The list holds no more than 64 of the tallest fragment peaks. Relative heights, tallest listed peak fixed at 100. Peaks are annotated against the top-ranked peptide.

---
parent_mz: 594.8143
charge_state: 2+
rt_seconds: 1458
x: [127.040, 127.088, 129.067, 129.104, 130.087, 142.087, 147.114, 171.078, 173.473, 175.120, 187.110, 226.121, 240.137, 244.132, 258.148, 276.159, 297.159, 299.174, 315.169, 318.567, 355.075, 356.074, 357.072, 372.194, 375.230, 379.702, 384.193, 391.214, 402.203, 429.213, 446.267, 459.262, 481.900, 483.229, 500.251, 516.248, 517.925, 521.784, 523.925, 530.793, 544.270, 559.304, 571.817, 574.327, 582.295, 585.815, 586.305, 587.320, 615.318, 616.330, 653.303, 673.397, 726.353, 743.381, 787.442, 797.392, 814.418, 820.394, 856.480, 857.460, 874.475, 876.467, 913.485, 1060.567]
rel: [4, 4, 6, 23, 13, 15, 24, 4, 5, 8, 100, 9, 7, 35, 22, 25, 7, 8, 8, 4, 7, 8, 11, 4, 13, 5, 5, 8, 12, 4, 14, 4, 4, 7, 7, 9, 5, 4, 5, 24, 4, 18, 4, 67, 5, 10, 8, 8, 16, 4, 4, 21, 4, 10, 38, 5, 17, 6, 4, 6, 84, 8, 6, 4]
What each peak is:
ion	m/z
y9	874.475
y6	574.327
y8	787.442
internal GK[Carboxymethyl]	244.132
y2	276.159
y1	147.114
y10++	530.793
y1-H2O	129.104
y2-H2O	258.148
y7	673.397
y11++	559.304
b9	814.418
b6	615.318
y4	446.267
y1-NH3	130.087
y3	375.230
b4	402.203
precursor-H2O++	585.815
b8	743.381
b5	516.248
internal VGAA	299.174
precursor-NH3++	586.305
b3	315.169
a6	587.320
b3-H2O	297.159
b2	129.067
b10	913.485
b4-H2O	384.193
b9-NH3	797.392
y10-H2O++	521.784
b8++	372.194
b8-NH3	726.353
Likeliest peptide: AGK[Carboxymethyl]SNVGAAVEK
Reliability: 75%
Observed mass: 1187.614 Da

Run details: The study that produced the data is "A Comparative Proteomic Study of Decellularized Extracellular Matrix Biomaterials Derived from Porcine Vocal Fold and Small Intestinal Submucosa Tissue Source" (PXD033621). Origin (species): Sus scrofa. Experimental condition: material: small intestinal submucosa; treatment: decellularized (commercial). The proteins had been digested by trypsin. The instrument used was Orbitrap Fusion.